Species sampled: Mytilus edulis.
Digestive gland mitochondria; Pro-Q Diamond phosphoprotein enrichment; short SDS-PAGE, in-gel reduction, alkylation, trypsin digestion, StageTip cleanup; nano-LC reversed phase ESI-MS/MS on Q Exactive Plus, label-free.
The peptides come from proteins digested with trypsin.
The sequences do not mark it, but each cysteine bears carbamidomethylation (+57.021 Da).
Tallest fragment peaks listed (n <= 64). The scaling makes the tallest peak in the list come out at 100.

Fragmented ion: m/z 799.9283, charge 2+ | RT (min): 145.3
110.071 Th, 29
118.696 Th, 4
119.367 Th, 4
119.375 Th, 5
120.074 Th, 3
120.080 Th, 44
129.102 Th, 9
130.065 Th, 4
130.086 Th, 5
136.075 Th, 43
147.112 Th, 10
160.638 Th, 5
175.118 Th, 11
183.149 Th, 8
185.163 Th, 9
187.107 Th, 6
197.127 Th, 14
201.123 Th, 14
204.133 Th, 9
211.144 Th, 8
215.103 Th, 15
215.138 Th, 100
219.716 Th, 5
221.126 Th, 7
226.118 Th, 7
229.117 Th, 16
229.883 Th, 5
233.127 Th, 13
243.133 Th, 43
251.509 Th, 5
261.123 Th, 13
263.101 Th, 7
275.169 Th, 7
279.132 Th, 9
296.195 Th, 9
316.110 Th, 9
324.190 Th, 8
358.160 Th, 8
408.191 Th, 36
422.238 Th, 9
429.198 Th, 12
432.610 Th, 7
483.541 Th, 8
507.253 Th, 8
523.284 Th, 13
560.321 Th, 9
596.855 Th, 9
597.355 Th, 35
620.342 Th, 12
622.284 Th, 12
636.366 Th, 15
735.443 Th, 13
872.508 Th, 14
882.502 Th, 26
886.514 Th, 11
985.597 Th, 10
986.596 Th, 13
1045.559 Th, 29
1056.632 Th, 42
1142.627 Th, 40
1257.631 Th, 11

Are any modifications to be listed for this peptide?
The answer is no.

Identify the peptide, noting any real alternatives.
ELVDPYFVLTFAGK, probability 99%

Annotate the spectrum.
ion	m/z
y1	147.112
y2	204.133
y3	275.169
y4	422.238
y5	523.284
y6	636.366
y7	735.443
y8	882.502
y9	1045.559
y10	1142.627
y11	1257.631
b2	243.133
y1-H2O	129.102
y1-NH3	130.086
y2-NH3	187.107
b3-H2O	324.190
a2	215.138
internal-VD	215.103
internal-PY-CO	233.127
internal-PY	261.123
internal-PYF	408.191
internal-PYFV	507.253
internal-PYFVL	620.342
imm(F)	120.080
imm(Y)	136.075

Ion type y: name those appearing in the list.
y1, y2, y3, y4, y5, y6, y7, y8, y9, y10 and y11.

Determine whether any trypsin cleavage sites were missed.
No, none.